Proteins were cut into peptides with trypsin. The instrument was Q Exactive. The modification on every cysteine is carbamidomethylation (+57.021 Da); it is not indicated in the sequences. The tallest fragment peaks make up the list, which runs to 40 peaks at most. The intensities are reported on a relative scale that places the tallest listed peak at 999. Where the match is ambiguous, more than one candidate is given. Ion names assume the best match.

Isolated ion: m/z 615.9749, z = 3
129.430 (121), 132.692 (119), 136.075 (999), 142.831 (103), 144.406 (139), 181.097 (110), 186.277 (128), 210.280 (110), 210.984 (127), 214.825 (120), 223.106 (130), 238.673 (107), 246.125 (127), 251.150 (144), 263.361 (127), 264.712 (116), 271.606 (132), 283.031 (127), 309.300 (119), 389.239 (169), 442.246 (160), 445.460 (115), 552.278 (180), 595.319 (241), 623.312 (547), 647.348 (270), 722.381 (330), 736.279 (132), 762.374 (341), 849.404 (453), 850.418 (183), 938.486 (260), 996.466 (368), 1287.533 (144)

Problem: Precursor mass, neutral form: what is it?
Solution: Neutral mass: 1844.903 Da; formula: (m/z − 1.00728) × 3.

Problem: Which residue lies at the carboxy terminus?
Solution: The residue is arginine (R).

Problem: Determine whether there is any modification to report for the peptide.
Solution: No modifications to list.

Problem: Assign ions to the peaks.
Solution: 251.150: b2; 552.278: b5; 595.319: a6; 623.312: b6; 647.348: y6; 722.381: b7; 762.374: y7; 849.404: y8; 996.466: y9

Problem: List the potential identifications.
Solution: LHVSDAVQFSDANSISR
Assignment confidence: almost certain
Not ruled out: none found

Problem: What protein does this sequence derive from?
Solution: Bifunctional glutamate/proline--tRNA ligase (EPRS1, A0A671YUF6), residues 39 to 55.

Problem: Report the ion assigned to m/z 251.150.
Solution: The peak at m/z 251.150 comes from b2, that is, the first 2 residues (LH), charge 1+.

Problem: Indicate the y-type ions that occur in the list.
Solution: y6, y7, y8 and y9.